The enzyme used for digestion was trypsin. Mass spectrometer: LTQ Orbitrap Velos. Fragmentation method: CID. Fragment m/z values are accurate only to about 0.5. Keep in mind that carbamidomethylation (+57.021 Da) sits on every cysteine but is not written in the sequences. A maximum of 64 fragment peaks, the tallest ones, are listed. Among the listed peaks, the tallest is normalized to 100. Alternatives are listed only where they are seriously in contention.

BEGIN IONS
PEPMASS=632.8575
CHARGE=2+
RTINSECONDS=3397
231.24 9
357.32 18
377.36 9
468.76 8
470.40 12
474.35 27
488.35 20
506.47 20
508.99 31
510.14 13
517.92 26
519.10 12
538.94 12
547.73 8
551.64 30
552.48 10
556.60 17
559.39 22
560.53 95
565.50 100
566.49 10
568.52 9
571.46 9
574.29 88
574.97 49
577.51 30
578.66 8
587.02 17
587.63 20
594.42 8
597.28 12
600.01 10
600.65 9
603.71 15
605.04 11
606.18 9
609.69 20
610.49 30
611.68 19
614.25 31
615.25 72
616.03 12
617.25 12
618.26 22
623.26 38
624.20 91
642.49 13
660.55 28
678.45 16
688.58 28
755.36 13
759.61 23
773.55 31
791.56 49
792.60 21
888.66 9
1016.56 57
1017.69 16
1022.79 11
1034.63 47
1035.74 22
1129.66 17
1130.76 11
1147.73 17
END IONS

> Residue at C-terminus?
Valine, i.e. V.

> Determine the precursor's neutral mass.
Subtract 1.00728 from the m/z and multiply the result by 2: 1263.700 Da.

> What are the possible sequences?
EK[Label:13C(6)]LEATINELV
Match probability: 0.99

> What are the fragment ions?
m/z 231.24: y2+
m/z 377.36: b3+
m/z 474.35: y4+
m/z 488.35: b4-H2O+
m/z 506.47: b4+
m/z 559.39: b5-H2O+
m/z 568.52: y10++
m/z 577.51: b5+
m/z 578.66: b5+ iso1
m/z 587.63: y5+
m/z 624.20: p-H2O++
m/z 660.55: b6-H2O+
m/z 678.45: b6+
m/z 688.58: y6+
m/z 759.61: y7+
m/z 773.55: b7-H2O+
m/z 791.56: b7+
m/z 792.60: b7+ iso1
m/z 888.66: y8+
m/z 1016.56: b9-H2O+
m/z 1017.69: b9-H2O+ iso1
m/z 1034.63: b9+
m/z 1035.74: b9+ iso1
m/z 1129.66: b10-H2O+
m/z 1147.73: b10+

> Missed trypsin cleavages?
It has none.

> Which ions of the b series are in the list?
b3, b4, b5, b6, b7, b9 and b10.